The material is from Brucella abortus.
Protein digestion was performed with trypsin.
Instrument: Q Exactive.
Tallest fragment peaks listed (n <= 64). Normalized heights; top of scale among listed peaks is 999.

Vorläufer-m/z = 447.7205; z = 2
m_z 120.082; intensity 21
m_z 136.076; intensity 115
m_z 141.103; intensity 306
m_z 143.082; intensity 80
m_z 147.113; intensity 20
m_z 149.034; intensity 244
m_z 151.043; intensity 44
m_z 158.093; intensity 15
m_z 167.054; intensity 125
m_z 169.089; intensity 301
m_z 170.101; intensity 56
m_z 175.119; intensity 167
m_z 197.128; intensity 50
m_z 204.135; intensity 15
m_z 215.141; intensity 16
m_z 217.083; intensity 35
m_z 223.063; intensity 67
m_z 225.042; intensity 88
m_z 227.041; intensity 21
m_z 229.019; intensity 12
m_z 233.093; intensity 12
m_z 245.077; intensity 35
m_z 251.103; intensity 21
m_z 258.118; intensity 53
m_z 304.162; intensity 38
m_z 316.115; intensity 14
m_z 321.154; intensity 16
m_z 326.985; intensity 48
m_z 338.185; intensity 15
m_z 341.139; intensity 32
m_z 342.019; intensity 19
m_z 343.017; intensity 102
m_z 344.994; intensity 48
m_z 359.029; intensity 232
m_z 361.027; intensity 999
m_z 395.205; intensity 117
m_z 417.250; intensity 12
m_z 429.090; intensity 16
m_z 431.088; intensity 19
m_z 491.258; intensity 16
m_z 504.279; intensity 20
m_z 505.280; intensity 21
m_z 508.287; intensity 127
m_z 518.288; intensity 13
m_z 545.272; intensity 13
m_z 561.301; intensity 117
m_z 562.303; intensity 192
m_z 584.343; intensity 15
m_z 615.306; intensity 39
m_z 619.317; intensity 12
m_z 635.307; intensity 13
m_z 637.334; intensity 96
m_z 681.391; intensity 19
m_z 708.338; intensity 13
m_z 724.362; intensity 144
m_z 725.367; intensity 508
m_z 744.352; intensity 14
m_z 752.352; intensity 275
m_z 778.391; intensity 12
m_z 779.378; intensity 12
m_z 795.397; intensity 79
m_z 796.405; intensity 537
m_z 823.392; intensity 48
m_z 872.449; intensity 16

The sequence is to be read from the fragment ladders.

The precursor at m/z 447.7205 with charge 2+ has a neutral mass of 893.426 Da.

y series from the C-terminal end, starting value H2O + H+ (19.018):
y1 175.119: +156.101 = R
y2 338.185: +163.066 = Y
y3 395.205: +57.020 = G
y4 508.287: +113.082 = L/I
y5 637.334: +129.047 = E
y6 752.352: +115.018 = D
y7 823.392: +71.040 = A
The gap from the last y ion to the whole peptide (MH+) is 71.04, which corresponds to A

Peptide matched to the spectrum: AADELGYR, computed mass 893.424 Da. The mass differences alone cannot distinguish L from I.

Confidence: confident
Peaks accounted for: 136.076 is immonium Y, 143.082 is b2, 158.093 is y1-NH3, 175.119 is y1, 321.154 is y2-NH3, 338.185 is y2, 395.205 is y3, 491.258 is y4-NH3, 508.287 is y4, 619.317 is y5-H2O, 637.334 is y5, 752.352 is y6, 823.392 is y7